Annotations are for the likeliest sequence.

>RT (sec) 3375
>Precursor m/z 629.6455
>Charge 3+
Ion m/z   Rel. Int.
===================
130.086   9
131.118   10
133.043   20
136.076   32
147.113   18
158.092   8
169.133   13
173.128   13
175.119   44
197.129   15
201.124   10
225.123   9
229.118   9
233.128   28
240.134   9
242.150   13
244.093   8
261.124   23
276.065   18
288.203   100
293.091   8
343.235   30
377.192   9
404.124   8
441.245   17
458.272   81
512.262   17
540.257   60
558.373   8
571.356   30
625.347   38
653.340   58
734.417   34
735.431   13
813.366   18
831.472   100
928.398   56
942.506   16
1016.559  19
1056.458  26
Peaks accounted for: 133.043 = Imm-C(cam) | 136.076 = Imm-Y | 158.092 = y1-NH3+ | 169.133 = int(PV-CO) | 175.119 = y1+ | 197.129 = int(PV) | 233.128 = int(PY-CO) | 244.093 = int(DQ) | 261.124 = int(PY) | 276.065 = int(C[Carbamidomethyl]D) | 377.192 = b3+ | 404.124 = int(C[Carbamidomethyl]DQ) | 441.245 = y4-NH3+ | 458.272 = y4+ | 512.262 = a4+ | 540.257 = b4+ | 571.356 = y5+ | 625.347 = a5+ | 653.340 = b5+ | 734.417 = y6+ | 813.366 = b6+ | 831.472 = y7+ | 928.398 = b7+ | 942.506 = y8-NH3+ | 1056.458 = b8+
First choice: RGYYIC[Carbamidomethyl]DQPYLPVSR [very high]
PTMs: carbamidomethylation on C6
Molecular formula: C85H127N23O24S
Calculated monoisotopic mass: 1885.9145 Da
Precursor mass error: +0.1 ppm

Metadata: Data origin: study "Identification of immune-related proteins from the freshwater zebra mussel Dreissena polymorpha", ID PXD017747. Species sampled: Dreissena polymorpha. Proteins were subjected to digestion with trypsin. The instrument in this experiment was Q Exactive HF.